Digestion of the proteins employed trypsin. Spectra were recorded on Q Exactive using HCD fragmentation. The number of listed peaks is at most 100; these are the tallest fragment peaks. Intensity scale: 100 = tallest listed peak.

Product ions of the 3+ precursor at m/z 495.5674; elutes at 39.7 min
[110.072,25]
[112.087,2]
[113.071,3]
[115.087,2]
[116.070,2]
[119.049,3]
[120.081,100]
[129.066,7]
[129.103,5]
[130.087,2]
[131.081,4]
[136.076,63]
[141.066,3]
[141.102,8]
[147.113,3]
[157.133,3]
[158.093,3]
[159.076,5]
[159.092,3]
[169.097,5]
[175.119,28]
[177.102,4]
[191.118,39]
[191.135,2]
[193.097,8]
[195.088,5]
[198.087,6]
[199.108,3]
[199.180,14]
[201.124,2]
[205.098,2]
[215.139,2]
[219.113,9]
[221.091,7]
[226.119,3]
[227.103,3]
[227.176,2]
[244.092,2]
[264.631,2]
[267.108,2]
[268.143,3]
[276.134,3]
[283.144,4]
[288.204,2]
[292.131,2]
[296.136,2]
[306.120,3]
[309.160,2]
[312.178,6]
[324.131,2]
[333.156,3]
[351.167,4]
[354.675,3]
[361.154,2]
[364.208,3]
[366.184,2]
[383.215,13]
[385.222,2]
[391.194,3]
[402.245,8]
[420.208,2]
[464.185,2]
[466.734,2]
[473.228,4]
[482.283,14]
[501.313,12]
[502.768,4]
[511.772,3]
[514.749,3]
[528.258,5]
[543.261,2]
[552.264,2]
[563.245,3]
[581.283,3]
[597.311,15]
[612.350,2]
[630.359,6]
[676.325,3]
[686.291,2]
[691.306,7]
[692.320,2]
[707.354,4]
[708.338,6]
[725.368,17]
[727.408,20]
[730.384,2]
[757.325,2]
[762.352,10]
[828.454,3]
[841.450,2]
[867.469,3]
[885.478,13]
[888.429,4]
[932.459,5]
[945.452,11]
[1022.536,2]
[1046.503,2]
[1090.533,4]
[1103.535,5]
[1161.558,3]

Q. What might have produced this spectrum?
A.
1) AFYGTGYQDVAHR	99%

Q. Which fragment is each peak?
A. 110.07 (imm(H)), 112.09 (imm(R-NH3)), 120.08 (imm(F)), 131.08 (int(GT-CO)), 136.08 (imm(Y)), 141.07 (int(GT-H2O)), 158.09 (y1-NH3), 159.08 (int(GT)), 175.12 (y1), 191.12 (a2), 193.10 (int(YG-CO)), 219.11 (b2), 221.09 (int(YG)), 244.09 (int(QD)), 292.13 (int(YQ)), 312.18 (y2), 354.68 (y6-NH3++), 366.18 (y3-NH3), 383.22 (y3), 473.23 (y8++), 482.28 (y4), 514.75 (y9-H2O++), 543.26 (y10-H2O++), 552.26 (y10++), 597.31 (y5), 707.35 (y6-H2O), 708.34 (y6-NH3), 725.37 (y6), 888.43 (y7), 945.45 (y8), 1046.50 (y9)

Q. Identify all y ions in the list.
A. y1, y2, y3, y4, y5, y6, y7, y8, y9 and y10.

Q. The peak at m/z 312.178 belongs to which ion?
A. Assignment for m/z 312.178: y2, i.e. the last 2 residues (HR), charge 1+.

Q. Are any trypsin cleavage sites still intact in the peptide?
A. There are none.